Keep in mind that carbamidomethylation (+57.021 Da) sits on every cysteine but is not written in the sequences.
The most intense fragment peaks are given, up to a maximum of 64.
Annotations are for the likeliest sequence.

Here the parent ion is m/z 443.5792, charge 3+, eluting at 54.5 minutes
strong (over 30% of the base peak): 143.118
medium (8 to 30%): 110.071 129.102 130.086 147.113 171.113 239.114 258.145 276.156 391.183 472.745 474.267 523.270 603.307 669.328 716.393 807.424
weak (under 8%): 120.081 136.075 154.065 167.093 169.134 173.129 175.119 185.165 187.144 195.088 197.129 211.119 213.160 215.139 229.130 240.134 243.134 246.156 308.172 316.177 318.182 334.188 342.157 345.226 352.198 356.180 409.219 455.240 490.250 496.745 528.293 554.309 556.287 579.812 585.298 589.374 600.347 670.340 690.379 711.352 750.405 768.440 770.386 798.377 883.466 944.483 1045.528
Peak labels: y1 +K (147.113), y2 +E (276.156), y3 +D (391.183), y4 +V (490.250), y6 +FL (750.405), y7 +G (807.424), y8 +H (944.483), y8 2+ (472.745), y9 +T (1045.528), y9 2+ (523.270), y10 2+ +L (579.812), b2 +AV (171.113), y1-H2O (129.102), y1-NH3 (130.086), y2-H2O (258.145), a2 (143.118), HG-CO internal (167.093), VL-CO internal (185.165), LT-CO internal (187.144), HG internal (195.088), LT-H2O internal (197.129), TH-CO internal (211.119), VL internal (213.160), LT internal (215.139), TH internal (239.114), GFL internal (318.182), LTH-H2O internal (334.188), HGF internal (342.157), LTH internal (352.198), LTHG internal (409.219), HGFL internal (455.240), imm H (110.071), imm F (120.081)
Shortlist: {"AVLTHGFLVDEK": "99%"}
Elemental formula: C61H97N15O18
Calculated mass: 1327.7136 Da
Mass error: +1.6 ppm
Matched intensity: 72%
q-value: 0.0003

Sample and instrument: Cleaved with trypsin. Fragmentation was carried out by HCD, with Orbitrap Exploris 480 as the instrument.